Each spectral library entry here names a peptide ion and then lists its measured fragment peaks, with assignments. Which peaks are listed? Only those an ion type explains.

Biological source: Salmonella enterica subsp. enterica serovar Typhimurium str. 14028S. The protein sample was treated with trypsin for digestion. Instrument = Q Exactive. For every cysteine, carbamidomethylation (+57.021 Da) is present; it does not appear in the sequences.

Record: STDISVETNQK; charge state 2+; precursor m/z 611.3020
	86.097, 7 imm L/I
	129.103, 3 y1-H2O
	130.086, 2 y1-NH3
	147.113, 5 y1
	161.092, 13 a2
	171.077, 12 b2-H2O
	189.087, 13 b2
	201.123, 16 internal IS
	217.082, 1 internal TD
	229.119, 3 internal DI
	257.161, 2 y2-H2O
	258.144, 3 y2-NH3
	275.172, 3 y2
	286.103, 32 b3-H2O
	298.140, 2 internal DIS-H2O
	304.114, 44 b3
	316.151, 3 internal DIS
	330.165, 1 internal TDI
	344.157, 1 internal TNQ
	399.187, 2 b4-H2O
	417.198, 5 b4
	473.234, 2 y4-NH3
	486.220, 2 b5-H2O
	490.263, 16 y4
	504.231, 2 b5
	601.296, 6 y5-H2O
	619.305, 29 y5
	718.373, 26 y6
	787.389, 3 y7-H2O
	788.381, 7 y7-NH3
	805.405, 100 y7
	918.491, 23 y8
	1015.504, 2 y9-H2O
	1016.491, 3 y9-NH3
	1033.519, 37 y9
ID confidence: confident